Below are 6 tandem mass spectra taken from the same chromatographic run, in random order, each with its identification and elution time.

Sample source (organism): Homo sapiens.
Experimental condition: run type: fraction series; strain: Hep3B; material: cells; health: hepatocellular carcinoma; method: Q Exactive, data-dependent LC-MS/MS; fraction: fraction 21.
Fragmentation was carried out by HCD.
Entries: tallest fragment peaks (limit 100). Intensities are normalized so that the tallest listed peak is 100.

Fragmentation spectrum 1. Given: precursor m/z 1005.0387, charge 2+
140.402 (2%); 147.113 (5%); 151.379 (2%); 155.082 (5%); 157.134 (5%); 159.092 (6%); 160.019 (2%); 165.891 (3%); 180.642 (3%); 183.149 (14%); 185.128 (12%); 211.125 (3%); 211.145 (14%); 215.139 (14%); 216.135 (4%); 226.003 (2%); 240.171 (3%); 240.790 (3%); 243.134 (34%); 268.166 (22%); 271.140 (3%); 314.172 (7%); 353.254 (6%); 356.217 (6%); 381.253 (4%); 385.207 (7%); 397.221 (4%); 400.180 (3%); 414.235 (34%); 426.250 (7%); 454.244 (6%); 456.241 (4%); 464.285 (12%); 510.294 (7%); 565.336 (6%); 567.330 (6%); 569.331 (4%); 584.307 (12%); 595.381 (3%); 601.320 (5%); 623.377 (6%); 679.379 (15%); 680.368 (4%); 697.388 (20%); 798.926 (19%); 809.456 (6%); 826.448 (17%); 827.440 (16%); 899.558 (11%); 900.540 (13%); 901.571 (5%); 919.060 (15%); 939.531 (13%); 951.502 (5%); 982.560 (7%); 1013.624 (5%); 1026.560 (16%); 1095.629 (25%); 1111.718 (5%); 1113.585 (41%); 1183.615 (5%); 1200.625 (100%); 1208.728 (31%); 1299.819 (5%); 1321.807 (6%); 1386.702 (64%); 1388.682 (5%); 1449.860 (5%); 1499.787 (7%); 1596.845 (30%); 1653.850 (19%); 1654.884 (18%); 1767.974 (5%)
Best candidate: IELGPLWSSSLFNTGFLK [99%]
Assigned peaks:
| m/z | ion |
|---|---|
| 147.113 | y1 |
| 155.082 | GP internal |
| 159.092 | immonium W |
| 183.149 | PL-CO internal |
| 211.145 | PL internal |
| 215.139 | a2 |
| 243.134 | b2 |
| 268.166 | LGP internal |
| 356.217 | b3 |
| 381.253 | LGPL internal |
| 397.221 | PLW internal |
| 454.244 | GPLW internal |
| 464.285 | y4 |
| 510.294 | b5 |
| 565.336 | y5 |
| 595.381 | a6 |
| 623.377 | b6 |
| 679.379 | y6 |
| 798.926 | y14^2 |
| 809.456 | b7 |
| 826.448 | y7 |
| 827.440 | y15^2 |
| 939.531 | y8 |
| 1026.560 | y9 |
| 1113.585 | y10 |
| 1200.625 | y11 |
| 1386.702 | y12 |
| 1499.787 | y13 |
| 1596.845 | y14 |
| 1653.850 | y15 |
Elution time: 41.7 minutes

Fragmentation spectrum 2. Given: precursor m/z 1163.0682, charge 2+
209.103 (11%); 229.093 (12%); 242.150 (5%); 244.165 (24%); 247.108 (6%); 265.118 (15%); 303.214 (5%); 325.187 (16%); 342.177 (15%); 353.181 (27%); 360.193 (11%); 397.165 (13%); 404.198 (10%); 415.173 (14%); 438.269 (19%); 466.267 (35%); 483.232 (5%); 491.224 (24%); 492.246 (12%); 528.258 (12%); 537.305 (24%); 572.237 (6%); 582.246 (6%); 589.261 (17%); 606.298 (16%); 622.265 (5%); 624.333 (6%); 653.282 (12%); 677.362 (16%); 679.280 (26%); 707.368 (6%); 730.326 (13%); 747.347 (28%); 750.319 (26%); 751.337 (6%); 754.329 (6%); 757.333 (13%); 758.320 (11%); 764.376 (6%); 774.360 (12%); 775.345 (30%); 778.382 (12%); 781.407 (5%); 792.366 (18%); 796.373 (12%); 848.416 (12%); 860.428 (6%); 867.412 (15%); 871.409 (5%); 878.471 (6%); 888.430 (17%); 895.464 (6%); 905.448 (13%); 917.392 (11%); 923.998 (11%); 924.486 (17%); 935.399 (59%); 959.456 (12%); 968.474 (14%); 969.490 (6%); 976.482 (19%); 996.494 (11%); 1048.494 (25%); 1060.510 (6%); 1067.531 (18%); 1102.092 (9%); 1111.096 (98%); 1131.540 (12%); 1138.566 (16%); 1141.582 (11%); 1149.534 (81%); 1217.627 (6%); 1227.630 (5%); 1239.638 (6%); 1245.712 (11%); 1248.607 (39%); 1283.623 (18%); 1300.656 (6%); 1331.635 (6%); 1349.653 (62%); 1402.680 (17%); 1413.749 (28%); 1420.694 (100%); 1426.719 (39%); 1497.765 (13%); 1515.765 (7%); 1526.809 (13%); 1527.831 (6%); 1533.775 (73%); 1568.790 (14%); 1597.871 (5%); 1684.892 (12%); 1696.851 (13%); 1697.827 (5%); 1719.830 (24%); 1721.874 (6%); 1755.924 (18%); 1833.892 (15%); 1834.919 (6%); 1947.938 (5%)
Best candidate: YTLNNWLATVTLGQAGMHATY [99%]
Assigned peaks:
| m/z | ion |
|---|---|
| 209.103 | HA internal |
| 229.093 | NN internal |
| 247.108 | b2-H2O |
| 265.118 | b2 |
| 342.177 | LNN internal |
| 360.193 | b3-H2O |
| 397.165 | AGMH internal |
| 415.173 | NNW internal |
| 491.224 | y4 |
| 492.246 | b4 |
| 528.258 | LNNW internal |
| 589.261 | b5-NH3 |
| 606.298 | b5 |
| 622.265 | y5 |
| 679.280 | y6 |
| 750.319 | y7 |
| 764.376 | a6 |
| 774.360 | b6-H2O |
| 775.345 | b6-NH3 |
| 792.366 | b6 |
| 860.428 | y16^2 |
| 888.430 | b7-NH3 |
| 905.448 | b7 |
| 917.392 | y9-H2O |
| 935.399 | y9 |
| 959.456 | b8-NH3 |
| 976.482 | b8 |
| 1048.494 | y10 |
| 1060.510 | b9-NH3 |
| 1131.540 | y11-H2O |
| 1149.534 | y11 |
| 1248.607 | y12 |
| 1331.635 | y13-H2O |
| 1349.653 | y13 |
| 1402.680 | y14-H2O |
| 1420.694 | y14 |
| 1515.765 | y15-H2O |
| 1533.775 | y15 |
| 1719.830 | y16 |
| 1833.892 | y17 |
| 1834.919 | b17 |
| 1947.938 | y18 |
Elution time: 38.3 minutes

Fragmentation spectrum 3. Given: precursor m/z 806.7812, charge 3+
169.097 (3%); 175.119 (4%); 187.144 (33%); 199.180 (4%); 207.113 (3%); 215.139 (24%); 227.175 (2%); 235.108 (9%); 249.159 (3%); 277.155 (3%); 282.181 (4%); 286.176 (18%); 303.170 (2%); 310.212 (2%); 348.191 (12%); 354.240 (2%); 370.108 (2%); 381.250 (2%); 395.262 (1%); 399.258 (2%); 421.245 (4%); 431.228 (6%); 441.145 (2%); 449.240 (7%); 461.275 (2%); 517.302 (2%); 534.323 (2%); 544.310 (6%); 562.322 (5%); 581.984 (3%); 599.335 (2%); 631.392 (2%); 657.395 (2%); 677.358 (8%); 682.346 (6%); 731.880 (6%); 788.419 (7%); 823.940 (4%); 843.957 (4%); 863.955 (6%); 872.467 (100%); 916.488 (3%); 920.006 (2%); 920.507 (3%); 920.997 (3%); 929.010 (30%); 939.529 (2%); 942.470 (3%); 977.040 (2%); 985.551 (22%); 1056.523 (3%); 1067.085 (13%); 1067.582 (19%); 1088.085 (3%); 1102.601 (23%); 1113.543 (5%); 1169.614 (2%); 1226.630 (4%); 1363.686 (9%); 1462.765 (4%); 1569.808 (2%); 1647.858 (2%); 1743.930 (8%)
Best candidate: TLAYLLPAIVHINHQPYLERG [99%]
Assigned peaks:
| m/z | ion |
|---|---|
| 169.097 | PA internal |
| 187.144 | a2 |
| 199.180 | LL-CO internal |
| 207.113 | AY-CO internal |
| 215.139 | b2 |
| 227.175 | LL internal |
| 235.108 | AY internal |
| 249.159 | YL-CO internal |
| 277.155 | YL internal |
| 282.181 | LPA internal |
| 286.176 | b3 |
| 348.191 | LAY internal |
| 381.250 | PAIV internal |
| 395.262 | LLPA internal |
| 421.245 | a4 |
| 431.228 | b4-H2O |
| 449.240 | b4 |
| 461.275 | LAYL internal |
| 544.310 | b5-H2O |
| 562.322 | b5 |
| 631.392 | PAIVHI internal |
| 657.395 | b6-H2O |
| 682.346 | y11^2 |
| 731.880 | y12^2 |
| 788.419 | y13^2 |
| 823.940 | y14^2 |
| 863.955 | y15-NH3^2 |
| 872.467 | y15^2 |
| 920.006 | y16-H2O^2 |
| 920.507 | y16-H2O^2 isotope |
| 929.010 | y16^2 |
| 977.040 | y17-NH3^2 |
| 985.551 | y17^2 |
| 1067.085 | y18^2 |
| 1067.582 | y18^2 isotope |
| 1102.601 | y19^2 |
| 1113.543 | y9 |
| 1226.630 | y10 |
| 1363.686 | y11 |
| 1462.765 | y12 |
| 1743.930 | y15 |
Elution time: 31.0 minutes

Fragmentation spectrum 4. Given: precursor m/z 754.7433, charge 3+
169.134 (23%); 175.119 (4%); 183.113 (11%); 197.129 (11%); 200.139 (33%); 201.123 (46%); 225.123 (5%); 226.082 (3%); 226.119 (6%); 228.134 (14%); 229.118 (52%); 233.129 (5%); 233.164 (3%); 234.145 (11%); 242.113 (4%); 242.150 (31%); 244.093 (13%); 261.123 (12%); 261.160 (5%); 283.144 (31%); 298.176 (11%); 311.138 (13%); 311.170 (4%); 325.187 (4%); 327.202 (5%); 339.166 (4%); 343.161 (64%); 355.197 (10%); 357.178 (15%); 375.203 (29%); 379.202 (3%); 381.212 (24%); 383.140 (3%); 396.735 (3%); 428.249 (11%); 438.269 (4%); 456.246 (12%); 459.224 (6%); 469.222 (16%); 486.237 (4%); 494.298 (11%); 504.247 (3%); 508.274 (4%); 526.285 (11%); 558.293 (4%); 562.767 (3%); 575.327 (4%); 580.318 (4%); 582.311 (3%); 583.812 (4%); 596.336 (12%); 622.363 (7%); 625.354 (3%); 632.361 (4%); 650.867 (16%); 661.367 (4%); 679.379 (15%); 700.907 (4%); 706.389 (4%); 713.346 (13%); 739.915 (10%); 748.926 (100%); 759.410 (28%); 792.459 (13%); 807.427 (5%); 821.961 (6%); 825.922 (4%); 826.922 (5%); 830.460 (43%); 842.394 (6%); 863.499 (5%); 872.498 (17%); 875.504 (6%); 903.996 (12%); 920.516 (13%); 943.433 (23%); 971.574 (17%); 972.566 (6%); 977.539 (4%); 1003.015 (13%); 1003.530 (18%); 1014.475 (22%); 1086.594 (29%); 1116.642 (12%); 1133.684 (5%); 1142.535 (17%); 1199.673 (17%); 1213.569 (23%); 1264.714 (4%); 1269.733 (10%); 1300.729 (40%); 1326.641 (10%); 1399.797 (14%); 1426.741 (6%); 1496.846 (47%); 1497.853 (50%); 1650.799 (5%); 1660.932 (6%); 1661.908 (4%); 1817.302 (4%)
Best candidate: VENLFYPVTLDVLHQIFSK [99%]
Assigned peaks:
| m/z | ion |
|---|---|
| 169.134 | PV-CO internal |
| 197.129 | PV internal |
| 200.139 | NL-CO internal |
| 201.123 | a2 |
| 226.082 | EN-H2O internal |
| 228.134 | NL internal |
| 229.118 | b2 |
| 233.129 | YP-CO internal |
| 233.164 | LF-CO internal |
| 234.145 | y2 |
| 242.150 | QI internal |
| 244.093 | EN internal |
| 261.123 | YP internal |
| 261.160 | LF internal |
| 283.144 | FY-CO internal |
| 298.176 | PVT internal |
| 311.138 | FY internal |
| 339.166 | ENL-H2O internal |
| 343.161 | b3 |
| 357.178 | ENL internal |
| 375.203 | NLF internal |
| 381.212 | y3 |
| 428.249 | a4 |
| 456.246 | b4 |
| 494.298 | y4 |
| 504.247 | ENLF internal |
| 526.285 | PVTLD internal |
| 622.363 | y5 |
| 625.354 | PVTLDV internal |
| 650.867 | y11^2 |
| 739.915 | y13-H2O^2 |
| 748.926 | y13^2 |
| 759.410 | y6 |
| 830.460 | y14^2 |
| 872.498 | y7 |
| 903.996 | y15^2 |
| 971.574 | y8 |
| 1086.594 | y9 |
| 1199.673 | y10 |
| 1300.729 | y11 |
| 1399.797 | y12 |
| 1496.846 | y13 |
| 1497.853 | y13 isotope |
Elution time: 43.8 minutes

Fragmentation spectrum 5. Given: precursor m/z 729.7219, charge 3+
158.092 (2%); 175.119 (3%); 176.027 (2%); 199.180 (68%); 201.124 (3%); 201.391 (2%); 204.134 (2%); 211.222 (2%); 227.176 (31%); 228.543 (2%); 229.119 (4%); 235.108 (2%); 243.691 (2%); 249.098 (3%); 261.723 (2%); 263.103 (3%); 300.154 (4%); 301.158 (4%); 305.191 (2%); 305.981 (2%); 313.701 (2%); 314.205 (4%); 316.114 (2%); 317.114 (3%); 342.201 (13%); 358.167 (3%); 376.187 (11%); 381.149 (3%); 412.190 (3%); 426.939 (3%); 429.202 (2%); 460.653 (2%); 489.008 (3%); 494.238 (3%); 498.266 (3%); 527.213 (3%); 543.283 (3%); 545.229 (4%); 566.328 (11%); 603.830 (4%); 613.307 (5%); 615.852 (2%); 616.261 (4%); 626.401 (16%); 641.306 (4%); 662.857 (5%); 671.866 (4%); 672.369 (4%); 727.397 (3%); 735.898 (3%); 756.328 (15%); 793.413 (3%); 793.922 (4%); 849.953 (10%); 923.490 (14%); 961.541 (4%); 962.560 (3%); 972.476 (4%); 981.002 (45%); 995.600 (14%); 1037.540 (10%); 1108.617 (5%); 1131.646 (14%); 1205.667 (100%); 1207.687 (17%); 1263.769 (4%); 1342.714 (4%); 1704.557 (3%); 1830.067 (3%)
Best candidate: LLDFLDQHPFSFTPLIQR [99%]
Assigned peaks:
| m/z | ion |
|---|---|
| 158.092 | y1-NH3 |
| 175.119 | y1 |
| 199.180 | a2 |
| 201.124 | LD-CO internal |
| 227.176 | b2 |
| 229.119 | LD internal |
| 235.108 | FS internal |
| 263.103 | DF internal |
| 305.191 | y5-NH3^2 |
| 313.701 | y5^2 |
| 314.205 | a3 |
| 342.201 | b3 |
| 376.187 | LDF internal |
| 381.149 | DQH internal |
| 494.238 | LDQH internal |
| 626.401 | y5 |
| 662.857 | y11-H2O^2 |
| 671.866 | y11^2 |
| 672.369 | y11^2 isotope |
| 735.898 | y12^2 |
| 793.413 | y13^2 |
| 849.953 | y14^2 |
| 923.490 | y15^2 |
| 961.541 | y8 |
| 972.476 | y16-NH3^2 |
| 981.002 | y16^2 |
| 1037.540 | y17^2 |
| 1108.617 | y9 |
| 1205.667 | y10 |
| 1342.714 | y11 |
Elution time: 38.0 minutes

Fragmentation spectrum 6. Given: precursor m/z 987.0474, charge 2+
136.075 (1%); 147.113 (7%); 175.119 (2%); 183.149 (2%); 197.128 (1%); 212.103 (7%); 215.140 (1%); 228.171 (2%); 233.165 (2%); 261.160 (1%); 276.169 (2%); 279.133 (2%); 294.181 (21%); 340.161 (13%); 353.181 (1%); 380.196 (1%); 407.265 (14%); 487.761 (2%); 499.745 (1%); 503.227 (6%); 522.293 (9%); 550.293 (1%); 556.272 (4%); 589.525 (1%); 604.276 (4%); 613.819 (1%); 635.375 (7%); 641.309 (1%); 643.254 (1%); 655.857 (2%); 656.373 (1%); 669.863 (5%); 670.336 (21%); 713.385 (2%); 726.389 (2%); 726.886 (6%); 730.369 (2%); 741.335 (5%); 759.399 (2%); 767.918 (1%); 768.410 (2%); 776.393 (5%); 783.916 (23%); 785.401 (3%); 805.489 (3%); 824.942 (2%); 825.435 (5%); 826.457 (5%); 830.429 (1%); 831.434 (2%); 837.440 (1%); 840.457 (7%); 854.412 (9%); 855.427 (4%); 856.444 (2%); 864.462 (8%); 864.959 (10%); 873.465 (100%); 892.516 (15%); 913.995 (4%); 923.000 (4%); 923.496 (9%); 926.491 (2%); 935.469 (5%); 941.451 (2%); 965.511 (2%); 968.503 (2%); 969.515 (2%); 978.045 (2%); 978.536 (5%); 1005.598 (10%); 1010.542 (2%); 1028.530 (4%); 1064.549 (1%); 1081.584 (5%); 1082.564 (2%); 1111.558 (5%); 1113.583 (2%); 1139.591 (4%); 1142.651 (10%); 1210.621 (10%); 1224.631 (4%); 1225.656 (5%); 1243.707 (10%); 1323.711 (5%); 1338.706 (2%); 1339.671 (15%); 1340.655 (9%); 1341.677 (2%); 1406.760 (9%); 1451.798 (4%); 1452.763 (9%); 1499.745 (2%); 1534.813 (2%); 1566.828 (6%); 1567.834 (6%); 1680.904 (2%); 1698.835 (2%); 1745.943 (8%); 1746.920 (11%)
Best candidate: KVPNQYTHLSGLLDIFK [99%]
Assigned peaks:
| m/z | ion |
|---|---|
| 136.075 | immonium Y |
| 147.113 | y1 |
| 197.128 | VP internal |
| 212.103 | PN internal |
| 228.171 | b2 |
| 233.165 | IF-CO internal |
| 261.160 | IF internal |
| 276.169 | y2-H2O |
| 294.181 | y2 |
| 340.161 | PNQ internal |
| 407.265 | y3 |
| 503.227 | PNQY internal |
| 522.293 | y4 |
| 550.293 | b5-NH3 |
| 604.276 | PNQYT internal |
| 635.375 | y5 |
| 669.863 | b12^2 |
| 741.335 | PNQYTH internal |
| 759.399 | y13-NH3^2 |
| 767.918 | y13^2 |
| 783.916 | b14^2 |
| 805.489 | y7 |
| 824.942 | y14^2 |
| 831.434 | b7 |
| 840.457 | b15^2 |
| 864.462 | y15-H2O^2 |
| 864.959 | y15-NH3^2 |
| 873.465 | y15^2 |
| 892.516 | y8 |
| 913.995 | b16^2 |
| 923.000 | y16^2 |
| 923.496 | y16^2 isotope |
| 968.503 | b8 |
| 969.515 | b8 isotope |
| 978.045 | prec-H2O^2 |
| 978.536 | prec-NH3^2 |
| 1005.598 | y9 |
| 1064.549 | b9-NH3 |
| 1081.584 | b9 |
| 1142.651 | y10 |
| 1243.707 | y11 |
| 1338.706 | b12 |
| 1406.760 | y12 |
| 1451.798 | b13 |
| 1534.813 | y13 |
| 1566.828 | b14 |
| 1567.834 | b14 isotope |
Elution time: 31.9 minutes